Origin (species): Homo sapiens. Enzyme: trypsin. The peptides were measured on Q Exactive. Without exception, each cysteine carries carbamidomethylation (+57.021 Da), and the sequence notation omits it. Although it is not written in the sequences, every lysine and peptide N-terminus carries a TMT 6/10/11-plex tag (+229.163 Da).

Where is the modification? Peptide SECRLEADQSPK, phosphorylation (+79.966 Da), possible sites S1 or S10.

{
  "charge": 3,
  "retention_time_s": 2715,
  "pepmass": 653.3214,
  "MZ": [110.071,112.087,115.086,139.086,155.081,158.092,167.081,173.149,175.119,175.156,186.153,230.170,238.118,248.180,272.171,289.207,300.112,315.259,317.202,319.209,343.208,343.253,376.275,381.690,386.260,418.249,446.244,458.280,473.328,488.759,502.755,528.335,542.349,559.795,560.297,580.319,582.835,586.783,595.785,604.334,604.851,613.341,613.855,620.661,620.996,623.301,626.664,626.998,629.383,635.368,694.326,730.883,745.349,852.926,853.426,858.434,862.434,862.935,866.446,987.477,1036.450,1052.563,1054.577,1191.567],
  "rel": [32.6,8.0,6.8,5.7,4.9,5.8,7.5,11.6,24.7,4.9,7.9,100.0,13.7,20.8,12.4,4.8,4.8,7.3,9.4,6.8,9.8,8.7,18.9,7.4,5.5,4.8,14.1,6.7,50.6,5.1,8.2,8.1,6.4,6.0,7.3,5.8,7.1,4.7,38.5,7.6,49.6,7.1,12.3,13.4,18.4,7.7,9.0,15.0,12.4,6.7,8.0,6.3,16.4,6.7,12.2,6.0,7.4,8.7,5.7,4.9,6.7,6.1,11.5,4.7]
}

It is S10, and not S1, that fits b1 at 317.202, b2 at 446.244 and b8^2+ at 595.785. It sits on S10: SECRLEADQS[+79.9663]PK.

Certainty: 0.99
Labelled peaks: 230.170 = tag ion; 473.328 = y2; 595.785 = b8^2+; 376.275 = y1; 620.996 = precursor-98^3+ isotope; 745.349 = b4-17; 446.244 = b2; 620.661 = precursor-98^3+; 317.202 = b1; 502.755 = b6^2+; 112.087 = imm(R-17); 694.326 = b10-98^2+; 623.301 = y3-17; 381.690 = b4^2+; 542.349 = y3-98; 858.434 = b5-17; 987.477 = b6-17; 289.207 = a1; 418.249 = a2; 586.783 = b8-18^2+